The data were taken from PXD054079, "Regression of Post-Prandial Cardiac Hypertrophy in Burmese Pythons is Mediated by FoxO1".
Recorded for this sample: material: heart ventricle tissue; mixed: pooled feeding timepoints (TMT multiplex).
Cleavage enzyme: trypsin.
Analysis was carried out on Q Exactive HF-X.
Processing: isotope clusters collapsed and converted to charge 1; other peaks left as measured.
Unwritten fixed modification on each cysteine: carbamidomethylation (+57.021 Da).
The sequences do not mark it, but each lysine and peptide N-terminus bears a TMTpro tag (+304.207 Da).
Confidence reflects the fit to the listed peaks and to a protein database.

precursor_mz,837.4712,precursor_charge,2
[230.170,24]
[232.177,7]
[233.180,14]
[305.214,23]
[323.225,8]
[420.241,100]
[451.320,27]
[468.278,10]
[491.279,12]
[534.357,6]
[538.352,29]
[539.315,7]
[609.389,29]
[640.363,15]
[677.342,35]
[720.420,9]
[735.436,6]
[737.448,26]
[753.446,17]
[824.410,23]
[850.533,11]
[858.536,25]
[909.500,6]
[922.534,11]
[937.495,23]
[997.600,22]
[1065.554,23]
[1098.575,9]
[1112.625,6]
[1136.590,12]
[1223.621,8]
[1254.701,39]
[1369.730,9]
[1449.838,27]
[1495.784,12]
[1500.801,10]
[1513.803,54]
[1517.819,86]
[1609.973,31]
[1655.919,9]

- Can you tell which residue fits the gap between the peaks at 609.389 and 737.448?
  The gap is 128.059, which matches glutamine (Q), residue mass 128.059.

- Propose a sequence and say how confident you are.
  N[+0.9840]AADFIQASK
Match probability: 99%

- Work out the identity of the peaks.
  420.241,b1
1254.701,y9
677.342,b4
538.352,y2
609.389,y3
451.320,y1
737.448,y4
937.495,b6
824.410,b5
1065.554,b7
305.214,whole tag
997.600,y6
1136.590,b8
491.279,b2
850.533,y5
720.420,y4-NH3
1223.621,b9
1112.625,y7
909.500,a6

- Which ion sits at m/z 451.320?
  The m/z 451.320 peak is y1, meaning the last residue (K), charge 1+.

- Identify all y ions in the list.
  y1, y2, y3, y4, y5, y6, y7 and y9.

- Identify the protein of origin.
  ATP synthase subunit d, mitochondrial (ATP5PD, A0A9F5MX11), residues 100 to 109.

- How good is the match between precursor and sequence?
  From the calculated m/z, 837.4713, an error of -0.2 ppm follows.